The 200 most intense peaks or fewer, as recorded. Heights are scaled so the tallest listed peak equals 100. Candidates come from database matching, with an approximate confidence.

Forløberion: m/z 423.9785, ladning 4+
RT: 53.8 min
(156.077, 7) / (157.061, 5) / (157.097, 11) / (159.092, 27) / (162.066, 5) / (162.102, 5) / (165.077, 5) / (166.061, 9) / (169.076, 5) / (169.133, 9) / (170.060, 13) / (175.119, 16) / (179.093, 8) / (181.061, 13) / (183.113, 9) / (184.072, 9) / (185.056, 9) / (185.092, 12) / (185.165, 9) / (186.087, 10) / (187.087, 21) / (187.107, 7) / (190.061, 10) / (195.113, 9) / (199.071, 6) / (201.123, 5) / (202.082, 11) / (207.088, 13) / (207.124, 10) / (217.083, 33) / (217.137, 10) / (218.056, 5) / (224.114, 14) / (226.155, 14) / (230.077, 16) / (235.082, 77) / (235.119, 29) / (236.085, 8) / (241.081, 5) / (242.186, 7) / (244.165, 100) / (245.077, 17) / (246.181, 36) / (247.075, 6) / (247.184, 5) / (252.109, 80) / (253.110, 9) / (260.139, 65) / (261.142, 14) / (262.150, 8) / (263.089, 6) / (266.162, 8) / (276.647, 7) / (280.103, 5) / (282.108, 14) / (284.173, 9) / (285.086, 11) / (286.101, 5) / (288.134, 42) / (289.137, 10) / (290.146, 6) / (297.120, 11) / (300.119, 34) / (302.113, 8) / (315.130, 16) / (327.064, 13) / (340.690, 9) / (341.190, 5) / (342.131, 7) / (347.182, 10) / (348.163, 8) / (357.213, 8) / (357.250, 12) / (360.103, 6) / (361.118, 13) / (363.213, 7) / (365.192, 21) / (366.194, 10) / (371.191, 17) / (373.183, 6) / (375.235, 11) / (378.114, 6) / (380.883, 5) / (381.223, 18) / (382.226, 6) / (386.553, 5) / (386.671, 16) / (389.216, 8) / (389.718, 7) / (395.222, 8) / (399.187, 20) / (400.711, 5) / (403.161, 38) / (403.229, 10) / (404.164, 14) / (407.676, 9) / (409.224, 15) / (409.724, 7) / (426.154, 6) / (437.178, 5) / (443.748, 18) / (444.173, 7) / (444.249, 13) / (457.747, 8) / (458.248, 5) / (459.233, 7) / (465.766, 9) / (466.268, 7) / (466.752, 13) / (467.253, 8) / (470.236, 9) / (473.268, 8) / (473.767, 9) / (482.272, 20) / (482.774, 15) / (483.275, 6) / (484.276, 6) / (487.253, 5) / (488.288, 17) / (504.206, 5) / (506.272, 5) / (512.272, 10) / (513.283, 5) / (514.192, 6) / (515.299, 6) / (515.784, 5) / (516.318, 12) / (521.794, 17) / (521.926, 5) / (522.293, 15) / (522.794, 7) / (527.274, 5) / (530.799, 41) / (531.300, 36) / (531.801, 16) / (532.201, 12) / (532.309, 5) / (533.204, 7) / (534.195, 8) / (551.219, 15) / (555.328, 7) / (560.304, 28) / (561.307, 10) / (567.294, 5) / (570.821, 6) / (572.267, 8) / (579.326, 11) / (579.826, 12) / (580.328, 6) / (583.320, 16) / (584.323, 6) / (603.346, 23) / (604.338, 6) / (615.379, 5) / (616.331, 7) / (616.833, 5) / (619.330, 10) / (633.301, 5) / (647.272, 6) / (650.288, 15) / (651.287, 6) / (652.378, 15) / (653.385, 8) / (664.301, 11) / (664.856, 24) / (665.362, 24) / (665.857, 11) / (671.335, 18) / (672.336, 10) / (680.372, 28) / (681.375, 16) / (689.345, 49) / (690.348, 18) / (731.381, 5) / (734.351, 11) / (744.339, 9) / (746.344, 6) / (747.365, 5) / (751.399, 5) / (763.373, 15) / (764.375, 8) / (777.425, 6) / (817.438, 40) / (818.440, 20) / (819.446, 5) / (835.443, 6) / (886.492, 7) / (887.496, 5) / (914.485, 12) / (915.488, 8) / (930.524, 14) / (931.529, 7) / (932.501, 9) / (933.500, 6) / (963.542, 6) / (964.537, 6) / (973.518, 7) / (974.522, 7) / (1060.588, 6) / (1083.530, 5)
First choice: LNHPSDVLKEGQEVK (0.99)
Modified residues: none; Theoretical neutral mass: 1691.8842 Da; Error: +0.4 ppm; Bond coverage: 9 of 14; From protein: Polyribonucleotide nucleotidyltransferase (pnp, Q5LN23); Residues: 662-676
Labelled peaks:
689.345  y6
817.438  y7
246.181  y2
560.304  y5
664.856  y12++
665.362  y12++ iso1
365.192  b3
818.440  y7 iso1
690.348  y6 iso1
671.335  y6-H2O
763.373  b7
409.224  y7++
930.524  y8
665.857  y12++ iso2
664.301  b6
347.182  b3-H2O
561.307  y5 iso1
366.194  b3 iso1
672.336  y6-H2O iso1
465.766  y8++
357.213  y3-H2O
348.163  b3-NH3
764.375  b7 iso1
931.529  y8 iso1
409.724  y7++ iso1
616.331  y11++
466.268  y8++ iso1
647.272  b6-NH3
515.299  y9++
746.344  b7-NH3
373.183  b7-H2O++
527.274  y14+++
819.446  y7 iso2
400.711  y7-NH3++
616.833  y11++ iso1
567.294  b10++
247.184  y2 iso1
Probable co-eluting peptide: TWDEPPSERPLPHK, charge 4, m/z 422.97; its peaks: y2 284.173, b2 288.134, y3 381.223, b3 403.161, b4 532.201, y8 963.542, y9 1060.588

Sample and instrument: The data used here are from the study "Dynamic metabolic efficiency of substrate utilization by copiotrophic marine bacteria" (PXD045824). Species in the dataset: Alteromonas macleodii and Ruegeria pomeroyi DSS-3. The sample: strain: DSS-3; material: cells; medium: glucose + acetate. Cleaved with trypsin. Acquisition instrument: Orbitrap Fusion.